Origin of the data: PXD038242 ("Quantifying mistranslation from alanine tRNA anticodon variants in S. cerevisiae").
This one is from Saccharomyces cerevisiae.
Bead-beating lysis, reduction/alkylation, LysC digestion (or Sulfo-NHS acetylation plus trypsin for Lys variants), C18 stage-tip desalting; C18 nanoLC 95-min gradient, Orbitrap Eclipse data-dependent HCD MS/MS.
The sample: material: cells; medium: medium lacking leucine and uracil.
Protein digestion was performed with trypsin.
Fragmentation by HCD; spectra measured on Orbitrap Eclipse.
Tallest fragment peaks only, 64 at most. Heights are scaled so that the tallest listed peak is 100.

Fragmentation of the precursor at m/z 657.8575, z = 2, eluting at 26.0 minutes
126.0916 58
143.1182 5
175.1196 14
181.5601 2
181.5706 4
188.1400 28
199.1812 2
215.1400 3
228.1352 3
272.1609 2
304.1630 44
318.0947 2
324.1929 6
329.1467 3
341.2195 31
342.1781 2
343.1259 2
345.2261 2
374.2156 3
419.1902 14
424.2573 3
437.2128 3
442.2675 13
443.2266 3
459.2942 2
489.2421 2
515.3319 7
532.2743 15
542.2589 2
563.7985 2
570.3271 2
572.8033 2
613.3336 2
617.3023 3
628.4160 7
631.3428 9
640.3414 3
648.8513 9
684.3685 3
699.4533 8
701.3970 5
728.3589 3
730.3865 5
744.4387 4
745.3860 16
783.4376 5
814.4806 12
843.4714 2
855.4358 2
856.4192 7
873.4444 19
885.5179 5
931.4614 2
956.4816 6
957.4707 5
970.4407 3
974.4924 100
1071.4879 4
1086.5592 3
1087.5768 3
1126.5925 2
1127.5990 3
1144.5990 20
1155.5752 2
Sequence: K(+42.01)K(+42.01)TQNVIDER
Estimated confidence: 90%
PTMs: acetylation on K1 and acetylation on K2 | Molecular formula: C55H95N17O20 | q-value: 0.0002 | Protein match: U3 small nucleolar RNA-associated protein 7 (UTP7, P40055) | Species: Saccharomyces cerevisiae | Precursor neutral mass: 1313.700 Da | Order not shown by the fragments: none
Fragment matches: 974.4924: y8+; 126.0916: immonium K(ac)-NH3; 304.1630: y2+; 341.2195: b2+; 1144.5990: y9+; 873.4444: y7+; 745.3860: y6+; 532.2743: y4+; 175.1196: y1+; 419.1902: y3+; 442.2675: b3+; 648.8513: p-H2O++; 631.3428: y5+; 856.4192: y7-NH3+; 324.1929: b2-NH3+; 956.4816: y8-H2O+; 783.4376: b6+; 143.1182: a1+; 957.4707: y8-NH3+; 684.3685: b5+; 424.2573: b3-H2O+; 443.2266: internal TQNV; 728.3589: y6-NH3+; 855.4358: y7-H2O+; 613.3336: y5-H2O+; 1126.5925: y9-H2O+; 272.1609: internal K(+42.01)T; 570.3271: b4+; 572.8033: y9++; 342.1781: internal QNV; 563.7985: y9-H2O++